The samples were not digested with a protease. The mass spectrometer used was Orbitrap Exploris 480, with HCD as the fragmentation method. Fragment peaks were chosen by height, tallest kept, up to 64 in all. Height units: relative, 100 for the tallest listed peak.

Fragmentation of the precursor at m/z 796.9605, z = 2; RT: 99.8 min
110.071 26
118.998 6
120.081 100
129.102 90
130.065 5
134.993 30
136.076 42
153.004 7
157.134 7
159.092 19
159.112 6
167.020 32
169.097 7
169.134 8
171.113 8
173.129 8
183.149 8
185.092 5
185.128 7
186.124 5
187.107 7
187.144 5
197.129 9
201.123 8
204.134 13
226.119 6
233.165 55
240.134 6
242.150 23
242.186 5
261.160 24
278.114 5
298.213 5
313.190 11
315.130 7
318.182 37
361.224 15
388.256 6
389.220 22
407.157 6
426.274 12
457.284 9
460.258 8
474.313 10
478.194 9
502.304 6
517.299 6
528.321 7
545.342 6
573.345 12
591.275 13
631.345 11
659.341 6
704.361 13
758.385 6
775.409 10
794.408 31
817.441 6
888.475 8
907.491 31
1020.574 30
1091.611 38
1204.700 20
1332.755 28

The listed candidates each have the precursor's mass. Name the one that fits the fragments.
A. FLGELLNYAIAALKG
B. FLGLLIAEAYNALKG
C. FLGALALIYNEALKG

FLGALALIYNEALKG, labeled C.

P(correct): 90%
Peak labels: y2 204.134 | y4 388.256 | y5 517.299 | y6 631.345 | y7 794.408 | y8 907.491 | y9 1020.574 | y10 1091.611 | y11 1204.700 | y13 1332.755 | b2 261.160 | b3 318.182 | b4 389.220 | b5 502.304 | b6 573.345 | y2-H2O 186.124 | y2-NH3 187.107 | a2 233.165 | a4 361.224 | a6 545.342 | int(AL-CO) 157.134 | int(LG) 171.113 | int(AL) 185.128 | int(LGA) 242.150 | int(LK) 242.186 | int(YN) 278.114 | int(LAL) 298.213 | int(GALA) 313.190 | int(NEA) 315.130 | int(YNE) 407.157 | int(YNEA) 478.194 | immonium F 120.081 | immonium Y 136.076